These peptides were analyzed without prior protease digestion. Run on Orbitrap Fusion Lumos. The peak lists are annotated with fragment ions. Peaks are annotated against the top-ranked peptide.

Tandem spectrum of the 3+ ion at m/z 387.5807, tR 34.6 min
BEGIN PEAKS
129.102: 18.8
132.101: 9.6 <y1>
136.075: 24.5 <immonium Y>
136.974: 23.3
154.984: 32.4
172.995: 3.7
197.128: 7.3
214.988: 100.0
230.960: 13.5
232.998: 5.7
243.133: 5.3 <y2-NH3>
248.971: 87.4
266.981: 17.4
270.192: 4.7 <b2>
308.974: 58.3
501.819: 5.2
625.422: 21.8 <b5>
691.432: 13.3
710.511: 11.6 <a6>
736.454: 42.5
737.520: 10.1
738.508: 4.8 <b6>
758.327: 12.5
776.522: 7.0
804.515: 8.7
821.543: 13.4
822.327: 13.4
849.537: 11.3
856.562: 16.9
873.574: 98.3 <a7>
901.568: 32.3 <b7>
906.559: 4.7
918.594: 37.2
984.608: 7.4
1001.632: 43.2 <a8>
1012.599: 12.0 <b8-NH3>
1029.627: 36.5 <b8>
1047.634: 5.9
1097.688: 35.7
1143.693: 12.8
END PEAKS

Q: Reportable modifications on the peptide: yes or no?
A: Modifications to report: none.

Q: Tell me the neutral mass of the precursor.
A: Evaluating 3 × (m/z − 1.00728) gives 1159.720 Da.

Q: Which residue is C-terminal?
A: Leucine or isoleucine, i.e. L/I.

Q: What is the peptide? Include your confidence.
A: RLAKRLYQL
Confidence: very strong, 98%
Close rivals: n/a

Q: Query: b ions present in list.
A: b2, b5, b6, b7 and b8.